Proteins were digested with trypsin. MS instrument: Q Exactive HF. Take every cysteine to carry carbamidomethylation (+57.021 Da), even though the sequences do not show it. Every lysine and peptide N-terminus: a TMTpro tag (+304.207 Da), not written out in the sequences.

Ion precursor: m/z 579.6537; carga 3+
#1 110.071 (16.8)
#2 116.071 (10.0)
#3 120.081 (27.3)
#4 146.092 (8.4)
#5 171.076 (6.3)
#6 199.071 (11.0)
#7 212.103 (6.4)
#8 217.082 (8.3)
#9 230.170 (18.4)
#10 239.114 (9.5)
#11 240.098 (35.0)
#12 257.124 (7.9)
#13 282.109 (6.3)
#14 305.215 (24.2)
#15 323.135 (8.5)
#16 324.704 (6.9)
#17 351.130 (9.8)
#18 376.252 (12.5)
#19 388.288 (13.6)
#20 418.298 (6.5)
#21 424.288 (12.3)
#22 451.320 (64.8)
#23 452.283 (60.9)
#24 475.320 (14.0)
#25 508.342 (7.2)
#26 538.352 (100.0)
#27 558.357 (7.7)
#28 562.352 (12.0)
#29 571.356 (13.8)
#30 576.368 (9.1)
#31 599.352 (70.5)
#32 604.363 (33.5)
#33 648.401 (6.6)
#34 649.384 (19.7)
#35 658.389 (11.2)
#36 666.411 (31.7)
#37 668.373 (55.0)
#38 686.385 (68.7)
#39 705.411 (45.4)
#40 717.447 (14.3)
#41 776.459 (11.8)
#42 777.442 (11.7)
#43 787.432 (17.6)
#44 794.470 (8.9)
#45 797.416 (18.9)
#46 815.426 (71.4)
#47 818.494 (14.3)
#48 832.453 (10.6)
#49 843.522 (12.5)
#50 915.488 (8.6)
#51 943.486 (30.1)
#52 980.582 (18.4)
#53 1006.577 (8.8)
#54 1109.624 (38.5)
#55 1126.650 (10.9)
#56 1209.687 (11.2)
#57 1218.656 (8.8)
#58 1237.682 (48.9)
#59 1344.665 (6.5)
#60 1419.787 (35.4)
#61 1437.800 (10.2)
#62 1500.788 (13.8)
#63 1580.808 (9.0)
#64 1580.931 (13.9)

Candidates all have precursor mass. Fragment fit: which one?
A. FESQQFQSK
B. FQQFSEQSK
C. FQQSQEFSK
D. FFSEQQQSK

D: FFSEQQQSK. Matched b and y ions stand at 4 for A, 4 for B, 3 for C and 9 for D.

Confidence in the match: very high, 99%
Explained peaks: 538.352 -> y2 | 815.426 -> b4 | 599.352 -> b2 | 686.385 -> b3 | 451.320 -> y1 | 452.283 -> b1 | 668.373 -> b3-18 | 666.411 -> y3 | 943.486 -> b5 | 120.081 -> imm. F | 305.215 -> tag ion | 649.384 -> y3-17 | 797.416 -> b4-18 | 787.432 -> a4 | 571.356 -> a2 | 424.288 -> a1 | 776.459 -> y4-18 | 777.442 -> y4-17 | 658.389 -> a3 | 199.071 -> internal-SE-18 | 794.470 -> y4 | 915.488 -> a5 | 217.082 -> internal-SE | 257.124 -> internal-QQ | 324.704 -> y3-18^2+ | 648.401 -> y3-18